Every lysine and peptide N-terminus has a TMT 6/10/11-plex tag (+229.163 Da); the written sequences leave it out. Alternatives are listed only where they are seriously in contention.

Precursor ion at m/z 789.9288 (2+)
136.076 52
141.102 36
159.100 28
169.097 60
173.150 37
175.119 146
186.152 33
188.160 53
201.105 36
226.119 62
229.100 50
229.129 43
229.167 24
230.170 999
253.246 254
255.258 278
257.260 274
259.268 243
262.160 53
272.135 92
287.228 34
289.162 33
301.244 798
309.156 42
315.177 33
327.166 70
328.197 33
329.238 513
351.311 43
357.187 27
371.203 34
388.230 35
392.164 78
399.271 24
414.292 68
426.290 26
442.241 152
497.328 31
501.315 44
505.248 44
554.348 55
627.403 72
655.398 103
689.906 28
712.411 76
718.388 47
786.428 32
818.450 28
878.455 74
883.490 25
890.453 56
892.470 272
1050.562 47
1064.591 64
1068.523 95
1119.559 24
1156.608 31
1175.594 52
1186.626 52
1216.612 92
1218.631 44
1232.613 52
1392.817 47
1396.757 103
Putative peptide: VPAGTPM[+31.9898]YLVNR (80%); alternatively none of these (20%)
Neutral mass: 1577.843 Da
Identified fragments:
136.076 52 imm. Y
141.102 36 ?
159.100 28 ?
169.097 60 ?
173.150 37 ?
175.119 146 y1
186.152 33 ?
188.160 53 ?
201.105 36 ?
226.119 62 internal PAG
229.100 50 ?
229.129 43 ?
229.167 24 ?
230.170 999 tag ion
253.246 254 ?
255.258 278 ?
257.260 274 ?
259.268 243 ?
262.160 53 ?
272.135 92 y2-NH3
287.228 34 ?
289.162 33 y2
301.244 798 a1
309.156 42 ?
315.177 33 ?
327.166 70 internal PAGT
328.197 33 ?
329.238 513 b1
351.311 43 ?
357.187 27 ?
371.203 34 y3-NH3
388.230 35 y3
392.164 78 ?
399.271 24 ?
414.292 68 ?
426.290 26 b2
442.241 152 ?
497.328 31 b3
501.315 44 y4
505.248 44 ?
554.348 55 b4
627.403 72 a5
655.398 103 b5
689.906 28 ?
712.411 76 ?
718.388 47 ?
786.428 32 ?
818.450 28 ?
878.455 74 ?
883.490 25 ?
890.453 56 ?
892.470 272 ?
1050.562 47 ?
1064.591 64 ?
1068.523 95 ?
1119.559 24 ?
1156.608 31 ?
1175.594 52 ?
1186.626 52 ?
1216.612 92 ?
1218.631 44 ?
1232.613 52 y11-H2O
1392.817 47 ?
1396.757 103 ?

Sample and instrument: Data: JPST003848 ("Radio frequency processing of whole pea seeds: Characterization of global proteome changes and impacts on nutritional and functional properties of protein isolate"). Species sampled: Lathyrus oleraceus subsp. oleraceus. Digest: trypsin. Which instrument? Q Exactive.